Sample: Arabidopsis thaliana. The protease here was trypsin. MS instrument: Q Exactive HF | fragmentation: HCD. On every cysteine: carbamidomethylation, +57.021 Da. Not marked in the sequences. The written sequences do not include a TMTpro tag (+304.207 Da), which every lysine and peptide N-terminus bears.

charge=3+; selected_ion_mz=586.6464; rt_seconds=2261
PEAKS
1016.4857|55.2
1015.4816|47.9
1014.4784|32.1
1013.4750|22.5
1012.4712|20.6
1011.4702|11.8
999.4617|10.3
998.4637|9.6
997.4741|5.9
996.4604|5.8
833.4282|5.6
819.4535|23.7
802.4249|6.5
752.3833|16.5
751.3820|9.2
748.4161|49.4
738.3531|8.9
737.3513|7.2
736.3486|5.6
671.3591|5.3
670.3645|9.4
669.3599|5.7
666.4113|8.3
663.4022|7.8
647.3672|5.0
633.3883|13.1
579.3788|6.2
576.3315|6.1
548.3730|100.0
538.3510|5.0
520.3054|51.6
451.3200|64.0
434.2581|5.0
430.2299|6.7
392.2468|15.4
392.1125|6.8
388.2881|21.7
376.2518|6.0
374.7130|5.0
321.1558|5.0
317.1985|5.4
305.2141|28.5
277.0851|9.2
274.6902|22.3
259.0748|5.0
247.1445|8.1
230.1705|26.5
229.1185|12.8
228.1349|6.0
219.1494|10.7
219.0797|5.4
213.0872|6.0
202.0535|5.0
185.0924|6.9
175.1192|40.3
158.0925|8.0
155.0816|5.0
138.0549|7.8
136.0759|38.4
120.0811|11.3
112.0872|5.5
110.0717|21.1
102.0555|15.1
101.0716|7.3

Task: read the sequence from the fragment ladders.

Since the precursor at m/z 586.6464 has charge 3+, its neutral mass is 1756.917 Da.

y ions in order from the C-terminus, measured from water plus a proton (19.018):
y1 451.3200: +432.3022 = K(+304.21)
y2 548.3730: +97.0530 = P
y3 663.4022: +115.0292 = D
How far from the last y ion to MH+? 1094.52 = an unassigned stretch

Stepping through the b ions from the N-terminus, beginning from a proton (1.007):
b1 392.2468: +391.2395 = S with the terminal +304.21
b2 520.3054: +128.0586 = Q
b3 633.3883: +113.0829 = L/I
b4 748.4161: +115.0278 = D
b5 819.4535: +71.0374 = A

Given the precursor mass, the b ion at 819.4535 and the y ion at 663.4022 break bonds that are 276.08 apart: possibly E + M(+15.99) (order not shown)

Together the steps give SQLDA{276.08}DPK, with each open stretch written as its mass. Each L may be isoleucine.

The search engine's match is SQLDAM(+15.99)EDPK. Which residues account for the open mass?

Gap 276.08 -> M(+15.99)E (276.078)
Its calculated mass is 1756.916 Da, and the precursor gives 1756.917.

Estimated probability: 0.99
Annotated peaks: 451.32 y_1 +K | 548.37 y_2 +P | 274.69 y_2(2+) | 663.40 y_3 +D | 392.25 b_1 +S | 520.31 b_2 +Q | 633.39 b_3 +L | 748.42 b_4 +D | 819.45 b_5 +A | 802.42 b_5-NH3 | 392.11 internal M(+15.99)ED | 101.07 Q immonium | 102.06 E immonium | 305.21 tag ion